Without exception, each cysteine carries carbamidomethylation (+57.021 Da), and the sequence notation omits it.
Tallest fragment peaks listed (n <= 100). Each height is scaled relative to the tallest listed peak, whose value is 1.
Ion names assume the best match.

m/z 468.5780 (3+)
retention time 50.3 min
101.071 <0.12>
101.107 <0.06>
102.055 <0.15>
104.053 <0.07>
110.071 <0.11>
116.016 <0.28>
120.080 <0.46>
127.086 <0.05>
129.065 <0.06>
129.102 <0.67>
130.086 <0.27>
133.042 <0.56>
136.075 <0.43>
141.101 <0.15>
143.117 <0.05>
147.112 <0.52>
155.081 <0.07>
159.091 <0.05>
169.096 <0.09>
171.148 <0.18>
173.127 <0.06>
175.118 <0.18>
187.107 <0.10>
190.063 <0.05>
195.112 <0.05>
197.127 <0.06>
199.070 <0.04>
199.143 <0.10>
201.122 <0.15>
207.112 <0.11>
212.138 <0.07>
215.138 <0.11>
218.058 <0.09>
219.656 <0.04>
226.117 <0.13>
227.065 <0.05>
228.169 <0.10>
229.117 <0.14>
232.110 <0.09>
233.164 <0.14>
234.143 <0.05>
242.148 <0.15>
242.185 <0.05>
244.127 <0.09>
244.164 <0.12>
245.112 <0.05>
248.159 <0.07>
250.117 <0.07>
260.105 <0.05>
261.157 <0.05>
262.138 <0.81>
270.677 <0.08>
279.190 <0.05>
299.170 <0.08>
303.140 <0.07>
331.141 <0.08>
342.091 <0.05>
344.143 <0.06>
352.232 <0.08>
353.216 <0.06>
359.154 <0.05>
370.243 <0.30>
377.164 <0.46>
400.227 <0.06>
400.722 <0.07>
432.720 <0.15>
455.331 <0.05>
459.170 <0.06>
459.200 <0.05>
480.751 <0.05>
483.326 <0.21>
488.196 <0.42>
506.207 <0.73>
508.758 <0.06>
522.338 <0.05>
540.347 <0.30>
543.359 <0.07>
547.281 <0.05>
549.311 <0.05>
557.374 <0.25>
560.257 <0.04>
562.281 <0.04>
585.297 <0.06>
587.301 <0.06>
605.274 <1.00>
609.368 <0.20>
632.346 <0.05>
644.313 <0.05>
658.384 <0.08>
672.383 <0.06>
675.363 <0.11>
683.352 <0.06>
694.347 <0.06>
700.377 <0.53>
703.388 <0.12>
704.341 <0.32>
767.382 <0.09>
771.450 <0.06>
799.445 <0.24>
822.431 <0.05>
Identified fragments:
- y5, 605.274
- y2, 262.138
- y4, 506.207
- y1-H2O, 129.102
- C(cam) immonium, 133.042
- b6, 700.377
- y1, 147.112
- y3, 377.164
- y4-H2O, 488.196
- y6, 704.341
- b5, 540.347
- b3, 370.243
- y1-NH3, 130.086
- b7, 799.445
- b4, 483.326
- int. VV-CO, 171.148
- int. VE-CO, 201.122
- int. LQ, 242.148
- E immonium, 102.055
- int. VE, 229.117
- b4-H2O^2, 233.164
- Q immonium, 101.071
- int. VV, 199.143
- int. CV-CO, 232.110
- int. GC, 218.058
- y2-H2O, 244.127
- int. IGC, 331.141
- b3-H2O, 352.232
- b5^2, 270.677
- int. QIG, 299.170
- y5^2, 303.140
- a1, 101.107
- a6, 672.383
- b6-NH3, 683.352
- b7^2, 400.227
- int. VEDD, 459.170
- b3-NH3, 353.216
- int. VED, 344.143
- a7, 771.450
- b2, 242.185
- int. CV, 260.105
- int. QIGC, 459.200
- a4, 455.331
- b5-H2O, 522.338
- int. GC-CO, 190.063
- y2-NH3, 245.112
- y3-H2O, 359.154
Top candidate: KLQIGCVVEDDK
Confidence in the match: confident, 99%
Theoretical neutral mass: 1402.7126 Da | Backbone bonds with an ion: 10 of 11 | Measured neutral mass: 1402.712 Da

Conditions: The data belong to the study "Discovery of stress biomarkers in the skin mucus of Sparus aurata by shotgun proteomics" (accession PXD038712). Organism: Sparus aurata. Sample details: material: skin mucus; treatment: hypoxia. Digestion was done with trypsin. Instrument | Q Exactive.